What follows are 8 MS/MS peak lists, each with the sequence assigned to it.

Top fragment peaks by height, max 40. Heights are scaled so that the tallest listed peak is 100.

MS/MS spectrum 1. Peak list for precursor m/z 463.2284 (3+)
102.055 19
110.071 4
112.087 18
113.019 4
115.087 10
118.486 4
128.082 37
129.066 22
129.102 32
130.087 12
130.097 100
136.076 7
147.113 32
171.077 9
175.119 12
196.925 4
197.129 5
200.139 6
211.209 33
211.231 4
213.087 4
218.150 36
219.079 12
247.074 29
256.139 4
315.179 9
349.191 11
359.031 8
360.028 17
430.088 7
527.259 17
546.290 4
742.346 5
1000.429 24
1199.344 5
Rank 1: KKAAETM[+15.9949]GM[+15.9949]NFK (confidence 90%)
What each peak is: 147.113 (y1+), 129.102 (b2++), 200.139 (b4++), 315.179 (b6++), 130.087 (y1-NH3+), 102.055 (imm(E))

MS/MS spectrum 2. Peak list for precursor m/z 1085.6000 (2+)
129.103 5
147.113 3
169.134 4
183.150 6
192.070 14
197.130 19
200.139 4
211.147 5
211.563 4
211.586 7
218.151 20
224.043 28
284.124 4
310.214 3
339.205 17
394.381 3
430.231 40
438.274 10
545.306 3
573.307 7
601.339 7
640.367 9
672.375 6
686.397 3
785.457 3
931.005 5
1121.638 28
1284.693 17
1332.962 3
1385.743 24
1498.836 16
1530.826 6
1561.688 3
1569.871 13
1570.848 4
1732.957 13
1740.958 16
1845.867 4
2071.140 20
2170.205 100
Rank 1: VPIQYALTYPDRLPLPDAK (confidence 99%)
What each peak is: 147.113 (y1+), 218.151 (y2+), 430.231 (y4+), 640.367 (y6+), 1121.638 (y10+), 1284.693 (y11+), 1385.743 (y12+), 1498.836 (y13+), 1569.871 (y14+), 1732.957 (y15+), 931.005 (y16++), 2071.140 (y18+), 197.130 (b2+), 310.214 (b3+), 438.274 (b4+), 601.339 (b5+), 672.375 (b6+), 785.457 (b7+), 1530.826 (b13+), 1740.958 (b15+), 129.103 (y1-H2O+), 200.139 (y2-H2O+), 169.134 (a2+), 2170.205 (p+), 183.150 (int(PI-CO)), 211.147 (int(PI)), 284.124 (int(PDA)), 339.205 (int(PIQ)), 573.307 (int(PIQYA))

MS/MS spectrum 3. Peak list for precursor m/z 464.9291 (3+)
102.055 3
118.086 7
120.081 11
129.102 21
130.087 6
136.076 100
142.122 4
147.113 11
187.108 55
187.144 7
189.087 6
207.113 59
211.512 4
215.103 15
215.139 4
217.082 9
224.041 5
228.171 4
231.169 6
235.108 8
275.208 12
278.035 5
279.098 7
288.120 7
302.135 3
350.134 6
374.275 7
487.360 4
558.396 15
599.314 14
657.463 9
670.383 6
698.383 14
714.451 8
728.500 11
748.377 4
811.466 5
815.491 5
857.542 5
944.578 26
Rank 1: AYDVSEAVALVKK (confidence 99%)
What each peak is: 147.113 (y1+), 275.208 (y2+), 374.275 (y3+), 487.360 (y4+), 558.396 (y5+), 657.463 (y6+), 728.500 (y7+), 857.542 (y8+), 944.578 (y9+), 235.108 (b2+), 350.134 (b3+), 129.102 (y1-H2O+), 130.087 (y1-NH3+), 207.113 (a2+), 187.108 (int(VS)), 189.087 (int(SE-CO)), 215.103 (int(DV)), 217.082 (int(SE)), 228.171 (int(VK)), 279.098 (int(YD)), 288.120 (int(SEA)), 302.135 (int(DVS)), 102.055 (imm(E)), 136.076 (imm(Y))

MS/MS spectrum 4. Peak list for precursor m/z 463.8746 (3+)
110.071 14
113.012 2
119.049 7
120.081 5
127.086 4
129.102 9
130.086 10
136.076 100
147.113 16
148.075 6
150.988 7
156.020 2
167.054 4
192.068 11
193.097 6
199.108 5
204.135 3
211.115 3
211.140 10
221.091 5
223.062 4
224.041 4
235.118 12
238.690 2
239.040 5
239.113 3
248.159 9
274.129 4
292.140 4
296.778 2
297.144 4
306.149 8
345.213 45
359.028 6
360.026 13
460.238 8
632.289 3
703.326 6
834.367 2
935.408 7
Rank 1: YGPHTMAGDDPTK (confidence 99%)
What each peak is: 147.113 (y1+), 248.159 (y2+), 345.213 (y3+), 460.238 (y4+), 632.289 (y6+), 703.326 (y7+), 834.367 (y8+), 935.408 (y9+), 221.091 (b2+), 129.102 (y1-H2O+), 130.086 (y1-NH3+), 193.097 (a2+), 199.108 (int(PT)), 235.118 (int(PH)), 239.113 (int(HT)), 292.140 (int(GPH)), 110.071 (imm(H)), 136.076 (imm(Y))

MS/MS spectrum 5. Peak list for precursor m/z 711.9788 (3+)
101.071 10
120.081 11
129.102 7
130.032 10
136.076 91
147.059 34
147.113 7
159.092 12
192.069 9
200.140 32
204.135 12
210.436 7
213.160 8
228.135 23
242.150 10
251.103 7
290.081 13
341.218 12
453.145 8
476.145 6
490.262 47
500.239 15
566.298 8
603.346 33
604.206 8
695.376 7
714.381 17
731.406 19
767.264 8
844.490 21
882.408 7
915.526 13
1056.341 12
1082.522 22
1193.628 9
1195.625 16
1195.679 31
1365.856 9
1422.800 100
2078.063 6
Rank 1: GAC[+71.0371]DADYC[+71.0371]DYALQIGQTGK (confidence 90%)
What each peak is: 147.113 (y1+), 204.135 (y2+), 490.262 (y5+), 603.346 (y6+), 731.406 (y7+), 844.490 (y8+), 915.526 (y9+), 1193.628 (y11+), 604.206 (b6+), 767.264 (b7+), 1056.341 (b9+), 129.102 (y1-H2O+), 714.381 (y7-NH3+), 101.071 (a2+), 242.150 (int(LQ)), 290.081 (int(C[+71.0371]D)), 453.145 (int(DYC[+71.0371])), 476.145 (int(C[+71.0371]DAD)), 136.076 (imm(Y))

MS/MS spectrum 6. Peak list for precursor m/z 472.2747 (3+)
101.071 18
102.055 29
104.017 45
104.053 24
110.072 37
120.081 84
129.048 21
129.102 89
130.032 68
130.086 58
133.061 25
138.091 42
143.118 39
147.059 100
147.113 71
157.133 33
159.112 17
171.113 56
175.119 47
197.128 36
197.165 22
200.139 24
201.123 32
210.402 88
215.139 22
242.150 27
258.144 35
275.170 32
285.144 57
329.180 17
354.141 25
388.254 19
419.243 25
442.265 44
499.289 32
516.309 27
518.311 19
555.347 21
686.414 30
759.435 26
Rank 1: KAELLC[+71.0371]GIQLQK (confidence 90%)
What each peak is: 147.113 (y1+), 275.170 (y2+), 138.091 (y2++), 388.254 (y3+), 516.309 (y4+), 686.414 (y6+), 200.139 (b2+), 329.180 (b3+), 442.265 (b4+), 555.347 (b5+), 129.102 (y1-H2O+), 130.086 (y1-NH3+), 258.144 (y2-NH3+), 499.289 (y4-NH3+), 101.071 (imm(Q)), 102.055 (imm(E))

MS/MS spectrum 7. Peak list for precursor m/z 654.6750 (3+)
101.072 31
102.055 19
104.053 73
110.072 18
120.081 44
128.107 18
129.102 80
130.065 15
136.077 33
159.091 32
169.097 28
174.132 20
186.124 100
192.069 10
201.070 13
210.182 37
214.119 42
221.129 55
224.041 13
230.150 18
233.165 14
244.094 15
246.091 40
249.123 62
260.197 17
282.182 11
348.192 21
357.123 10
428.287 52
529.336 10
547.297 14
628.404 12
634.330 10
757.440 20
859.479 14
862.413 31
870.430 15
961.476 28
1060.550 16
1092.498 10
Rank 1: MNYNIRGENIEVTPALK (confidence 90%)
What each peak is: 260.197 (y2+), 428.287 (y4+), 529.336 (y5+), 628.404 (y6+), 757.440 (y7+), 246.091 (b2+), 1092.498 (b9+), 129.102 (y1-H2O+), 282.182 (int(PAL)), 547.297 (int(YNIR)), 102.055 (imm(E)), 104.053 (imm(M)), 136.077 (imm(Y))

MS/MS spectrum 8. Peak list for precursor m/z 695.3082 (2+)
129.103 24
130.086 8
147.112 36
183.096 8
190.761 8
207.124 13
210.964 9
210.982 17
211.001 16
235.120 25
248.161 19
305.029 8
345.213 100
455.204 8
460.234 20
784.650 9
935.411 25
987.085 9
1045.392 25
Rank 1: YGPHTMAGDDPTK (confidence 90%)
What each peak is: 147.112 (y1+), 248.161 (y2+), 345.213 (y3+), 460.234 (y4+), 935.411 (y9+), 455.204 (b4+), 1045.392 (b10+), 129.103 (y1-H2O+), 130.086 (y1-NH3+), 207.124 (int(PH-CO)), 235.120 (int(PH))

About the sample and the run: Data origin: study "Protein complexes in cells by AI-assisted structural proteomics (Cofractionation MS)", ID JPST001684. Organism: Bacillus subtilis subsp. subtilis str. 168. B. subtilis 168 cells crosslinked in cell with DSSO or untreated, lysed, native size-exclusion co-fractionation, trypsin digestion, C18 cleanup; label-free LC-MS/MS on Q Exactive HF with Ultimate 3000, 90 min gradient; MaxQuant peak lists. The protein sample was treated with trypsin for digestion.